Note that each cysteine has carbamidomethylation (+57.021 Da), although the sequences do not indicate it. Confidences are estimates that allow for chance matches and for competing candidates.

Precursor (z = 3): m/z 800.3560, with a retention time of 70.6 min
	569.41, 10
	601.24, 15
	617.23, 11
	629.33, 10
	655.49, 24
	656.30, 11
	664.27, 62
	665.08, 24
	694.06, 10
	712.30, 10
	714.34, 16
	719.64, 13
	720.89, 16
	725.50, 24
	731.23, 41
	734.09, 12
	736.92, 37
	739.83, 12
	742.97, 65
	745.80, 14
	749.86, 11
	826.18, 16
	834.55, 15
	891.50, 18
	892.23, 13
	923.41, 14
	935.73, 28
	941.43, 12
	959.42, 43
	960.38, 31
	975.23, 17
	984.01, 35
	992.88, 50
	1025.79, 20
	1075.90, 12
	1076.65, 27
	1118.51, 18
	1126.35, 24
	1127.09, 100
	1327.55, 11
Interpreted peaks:
mz,ion
601.24,y5
714.34,y6 +L
959.42,y9 +GST
892.23,y17++
935.73,y18++ +S
992.88,y19++ +N
742.97,y21+++ +NQ
617.23,b5
1327.55,b12
664.27,b12++
720.89,b13++ +L
1025.79,b19++
1075.90,b20++ +T
941.43,y9-H2O
655.49,b12-H2O++
834.55,y16++ or b16-H2O++
960.38,y9 isotope
Interpretation: (ac)-MNQNSDTTHGQALGSTLNHTTE, probability 0.99
Molecular formula: C95H151N31O40S | Calculated mass: 2398.0455 Da | Cleavages seen: 10 of 21 | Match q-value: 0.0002 | Source protein: Brefeldin A resistance protein (bfr1, P41820) | Taxon: Schizosaccharomyces pombe

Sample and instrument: In terms of species, the sample is from Schizosaccharomyces pombe OY26. The sample: strain: oy26; material: whole cell lysate; extract: in-gel digest with GluC. Cleavage enzyme: Glu-C. The instrument was LTQ Orbitrap Elite, and the fragmentation method was CID. Fragment tolerance: 0.5 m/z.